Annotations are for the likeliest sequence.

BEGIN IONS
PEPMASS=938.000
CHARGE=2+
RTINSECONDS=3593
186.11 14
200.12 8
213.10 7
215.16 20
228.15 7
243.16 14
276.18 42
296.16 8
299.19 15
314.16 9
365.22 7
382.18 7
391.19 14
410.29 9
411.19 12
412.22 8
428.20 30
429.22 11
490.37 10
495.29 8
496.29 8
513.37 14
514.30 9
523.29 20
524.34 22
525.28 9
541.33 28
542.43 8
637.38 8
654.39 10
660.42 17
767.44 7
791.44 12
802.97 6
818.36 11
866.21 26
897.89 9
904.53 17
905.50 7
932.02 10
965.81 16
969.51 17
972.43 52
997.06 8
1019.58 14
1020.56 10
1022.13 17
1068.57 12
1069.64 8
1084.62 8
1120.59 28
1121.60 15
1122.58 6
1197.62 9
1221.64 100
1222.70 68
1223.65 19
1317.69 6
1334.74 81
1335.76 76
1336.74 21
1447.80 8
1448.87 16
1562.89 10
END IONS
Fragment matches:
276.18 → y2
391.19 → y3
490.37 → y4
660.42 → y6
791.44 → y7
904.53 → y8
1019.58 → y9
1120.59 → y10
1221.64 → y11
1334.74 → y12
1447.80 → y13
243.16 → b2
314.16 → b3
428.20 → b4
541.33 → b5
654.39 → b6
1084.62 → b10
1317.69 → y12-NH3
296.16 → b3-H2O
410.29 → b4-H2O
411.19 → b4-NH3
523.29 → b5-H2O
524.34 → b5-NH3
637.38 → b6-NH3
1197.62 → b11-H2O
215.16 → a2
513.37 → a5
429.22 → b4 isotope
525.28 → b5-NH3 isotope
542.43 → b5 isotope
905.50 → y8 isotope
1020.56 → y9 isotope
1121.60 → y10 isotope
1222.70 → y11 isotope
1335.76 → y12 isotope
Top candidate: EIANIITTDLMGLVDTR (prob. 99%)
PTMs: none; Elemental formula: C80H139N21O28S; Monoisotopic mass: 1873.9819 Da; Intensity explained: 68%; Bond coverage: 13 of 16; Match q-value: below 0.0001; Organism: Nitrosopumilus maritimus; Neutral mass: 1873.985 Da; Stretches of unproven order: E1-I2, G12-L13, T16-R17

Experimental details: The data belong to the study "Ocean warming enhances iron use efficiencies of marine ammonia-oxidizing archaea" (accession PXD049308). Species of origin: Nitrosopumilus maritimus SCM1. Recorded for this sample: strain: SCM1; material: whole cells; medium: trace metal clean medium with 1 mM ammonia. Protease for the digest: trypsin. What were the spectra measured on? Orbitrap Fusion. Fragment tolerance: 0.5 m/z.